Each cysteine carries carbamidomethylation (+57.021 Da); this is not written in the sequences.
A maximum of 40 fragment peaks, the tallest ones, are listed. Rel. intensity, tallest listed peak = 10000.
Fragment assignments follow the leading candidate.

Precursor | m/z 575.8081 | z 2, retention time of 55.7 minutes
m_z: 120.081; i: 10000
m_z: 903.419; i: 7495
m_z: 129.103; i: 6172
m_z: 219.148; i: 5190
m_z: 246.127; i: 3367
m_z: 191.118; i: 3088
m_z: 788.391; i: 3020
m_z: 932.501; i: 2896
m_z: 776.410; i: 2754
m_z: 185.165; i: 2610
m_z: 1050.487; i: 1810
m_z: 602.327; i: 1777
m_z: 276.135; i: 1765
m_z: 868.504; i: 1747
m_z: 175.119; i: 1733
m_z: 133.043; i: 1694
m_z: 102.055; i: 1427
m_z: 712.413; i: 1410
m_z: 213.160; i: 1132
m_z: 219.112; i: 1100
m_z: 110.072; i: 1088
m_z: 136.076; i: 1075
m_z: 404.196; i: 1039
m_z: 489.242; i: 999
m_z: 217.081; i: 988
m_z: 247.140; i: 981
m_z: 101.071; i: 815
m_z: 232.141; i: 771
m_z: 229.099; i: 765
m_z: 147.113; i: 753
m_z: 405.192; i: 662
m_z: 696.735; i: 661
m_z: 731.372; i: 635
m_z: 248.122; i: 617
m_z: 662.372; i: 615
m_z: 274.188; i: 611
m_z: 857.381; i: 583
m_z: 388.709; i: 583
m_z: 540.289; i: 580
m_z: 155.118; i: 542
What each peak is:
175.12,y(1) +R
274.19,y(2) +V
662.37,y(5) +M(ox)QI
776.41,y(6) +N
388.71,y(6) 2+
932.50,y(8) +GV
540.29,y(9) 2+ +F
219.11,b(2) +AF
276.14,b(3) +G
489.24,b(5) +VN
712.41,y(6)-CH4SO
868.50,y(8)-CH4SO
191.12,a(2)
101.07,imm(Q)
120.08,imm(F)
ID: AFGVNM(ox)QIVR
Estimated confidence: 0.99
PTMs: oxidation on M6
Calculated monoisotopic mass: 1149.5965 Da
Precursor error: +4.5 ppm
Intensity explained: 40%
Backbone bonds with an ion: 7 of 9
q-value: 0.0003
Neutral mass: 1149.602 Da
Order not fixed by the main ion series: M6-I8

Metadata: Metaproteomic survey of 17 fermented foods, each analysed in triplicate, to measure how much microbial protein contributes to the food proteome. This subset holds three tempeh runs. Sample conditions: material: tempeh; extract: SDS lysate, S-Trap tryptic peptides. The protease used was trypsin. Fragmentation was carried out by HCD, with Orbitrap Exploris 480 as the instrument.